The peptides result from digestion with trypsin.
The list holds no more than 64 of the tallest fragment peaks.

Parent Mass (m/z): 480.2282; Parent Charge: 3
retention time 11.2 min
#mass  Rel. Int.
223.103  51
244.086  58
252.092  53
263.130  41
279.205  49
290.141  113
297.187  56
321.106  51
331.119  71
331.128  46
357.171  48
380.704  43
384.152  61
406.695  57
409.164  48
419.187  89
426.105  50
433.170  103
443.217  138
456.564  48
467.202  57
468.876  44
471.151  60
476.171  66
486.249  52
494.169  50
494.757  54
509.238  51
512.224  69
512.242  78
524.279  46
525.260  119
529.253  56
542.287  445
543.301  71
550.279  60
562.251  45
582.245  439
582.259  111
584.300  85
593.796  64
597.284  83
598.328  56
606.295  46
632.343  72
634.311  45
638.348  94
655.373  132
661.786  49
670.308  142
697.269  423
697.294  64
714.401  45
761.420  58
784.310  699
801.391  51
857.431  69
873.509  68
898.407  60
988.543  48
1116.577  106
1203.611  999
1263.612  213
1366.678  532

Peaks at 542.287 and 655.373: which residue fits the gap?
Subtraction gives 113.086, which matches the residue mass of leucine or isoleucine (L/I) (113.084).

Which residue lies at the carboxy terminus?
It is arginine (R).

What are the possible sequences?
VKDQALSDYEDR (firm)

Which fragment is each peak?
263.130 = b5-NH3++ | 290.141 = y2 | 384.152 = y6-NH3++ | 419.187 = y3 | 524.279 = b5-H2O | 525.260 = b5-NH3 | 542.287 = b5 | 582.245 = y4 | 638.348 = b6-NH3 | 655.373 = b6 | 661.786 = y11-NH3++ | 670.308 = y11++ | 697.269 = y5 | 784.310 = y6 | 857.431 = b8

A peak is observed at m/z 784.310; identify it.
The peak at m/z 784.310 comes from y6, that is, the last 6 residues (SDYEDR), charge 1+.

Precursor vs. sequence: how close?
Theoretical m/z = 480.2318, thus error = -7.5 ppm.